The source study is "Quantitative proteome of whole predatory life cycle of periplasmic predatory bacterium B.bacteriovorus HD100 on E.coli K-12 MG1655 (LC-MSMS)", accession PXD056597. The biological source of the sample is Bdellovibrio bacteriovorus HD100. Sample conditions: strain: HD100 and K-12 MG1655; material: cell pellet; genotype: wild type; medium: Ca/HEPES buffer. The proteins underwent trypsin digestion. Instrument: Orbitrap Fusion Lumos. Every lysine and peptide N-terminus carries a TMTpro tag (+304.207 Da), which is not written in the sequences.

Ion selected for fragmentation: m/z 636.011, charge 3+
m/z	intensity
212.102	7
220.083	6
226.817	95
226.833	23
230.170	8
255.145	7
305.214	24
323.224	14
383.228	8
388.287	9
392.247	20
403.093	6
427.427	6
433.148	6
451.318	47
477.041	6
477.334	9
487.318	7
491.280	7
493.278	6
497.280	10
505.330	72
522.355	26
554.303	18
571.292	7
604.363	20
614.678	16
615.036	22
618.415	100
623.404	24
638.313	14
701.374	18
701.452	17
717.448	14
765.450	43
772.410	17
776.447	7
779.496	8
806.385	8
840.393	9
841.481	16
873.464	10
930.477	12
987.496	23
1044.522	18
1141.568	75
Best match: SILM[Oxidation]PGGGTAFGPQPR
Confidence: firm, 99%
Chemical formula: C78[13C]7H137N21[15N]2O24S | Monoisotopic mass: 1905.0103 Da | Explained intensity: 56% | Bonds covered: 12 of 15 | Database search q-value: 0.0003 | Species: Bdellovibrio bacteriovorus | Observed mass: 1905.011 Da
Fragment annotation:
212.102	7	internal-PGG
220.083	6	n/a
226.817	95	n/a
226.833	23	n/a
230.170	8	n/a
255.145	7	y2-NH3
305.214	24	intact tag
323.224	14	n/a
383.228	8	n/a
388.287	9	n/a
392.247	20	b1
403.093	6	n/a
427.427	6	n/a
433.148	6	n/a
451.318	47	n/a
477.041	6	n/a
477.334	9	a2
487.318	7	b2-H2O
491.280	7	n/a
493.278	6	n/a
497.280	10	y4
505.330	72	b2
522.355	26	n/a
554.303	18	y5
571.292	7	y12++
604.363	20	n/a
614.678	16	precursor-CH4SO+++
615.036	22	n/a
618.415	100	b3
623.404	24	n/a
638.313	14	n/a
701.374	18	y6
701.452	17	b4-CH4SO
717.448	14	n/a
765.450	43	b4
772.410	17	y7
776.447	7	n/a
779.496	8	n/a
806.385	8	n/a
840.393	9	n/a
841.481	16	n/a
873.464	10	y8
930.477	12	y9
987.496	23	y10
1044.522	18	y11
1141.568	75	y12